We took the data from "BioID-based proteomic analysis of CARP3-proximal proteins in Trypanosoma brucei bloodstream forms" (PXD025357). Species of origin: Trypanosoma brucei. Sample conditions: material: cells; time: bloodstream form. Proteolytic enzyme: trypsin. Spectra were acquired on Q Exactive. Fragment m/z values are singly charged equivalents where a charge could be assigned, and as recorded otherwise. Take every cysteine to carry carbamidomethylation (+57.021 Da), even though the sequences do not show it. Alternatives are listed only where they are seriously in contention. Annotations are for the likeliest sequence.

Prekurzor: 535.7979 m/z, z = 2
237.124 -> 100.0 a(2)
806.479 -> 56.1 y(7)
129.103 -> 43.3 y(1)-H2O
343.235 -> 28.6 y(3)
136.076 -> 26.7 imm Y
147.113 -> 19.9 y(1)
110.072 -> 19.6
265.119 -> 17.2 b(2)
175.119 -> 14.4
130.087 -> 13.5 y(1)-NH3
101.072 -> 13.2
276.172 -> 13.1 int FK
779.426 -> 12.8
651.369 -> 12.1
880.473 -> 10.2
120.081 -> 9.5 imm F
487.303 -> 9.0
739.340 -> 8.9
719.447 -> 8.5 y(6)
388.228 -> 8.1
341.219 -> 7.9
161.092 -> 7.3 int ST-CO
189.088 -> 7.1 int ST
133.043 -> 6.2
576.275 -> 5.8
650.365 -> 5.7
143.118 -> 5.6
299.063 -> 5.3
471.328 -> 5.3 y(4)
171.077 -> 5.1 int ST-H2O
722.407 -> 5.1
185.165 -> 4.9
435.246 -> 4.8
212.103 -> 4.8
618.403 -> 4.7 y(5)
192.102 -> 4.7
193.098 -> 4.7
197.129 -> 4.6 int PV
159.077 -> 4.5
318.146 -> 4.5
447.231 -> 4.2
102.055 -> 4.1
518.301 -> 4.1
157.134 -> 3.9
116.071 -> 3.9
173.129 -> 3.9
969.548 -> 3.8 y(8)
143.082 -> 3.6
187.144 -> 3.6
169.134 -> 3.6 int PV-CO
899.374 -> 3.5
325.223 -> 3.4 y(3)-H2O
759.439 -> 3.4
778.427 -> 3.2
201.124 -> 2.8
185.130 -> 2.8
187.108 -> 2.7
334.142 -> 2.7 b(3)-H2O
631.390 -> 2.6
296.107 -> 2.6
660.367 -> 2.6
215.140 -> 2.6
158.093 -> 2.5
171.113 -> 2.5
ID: TYSTFKPVK
Conf.: firm, 99%
PTMs: none | Calculated mass: 1069.5808 Da | Precursor error: +0.4 ppm | Organism: Trypanosoma brucei | Neutral mass: 1069.581 Da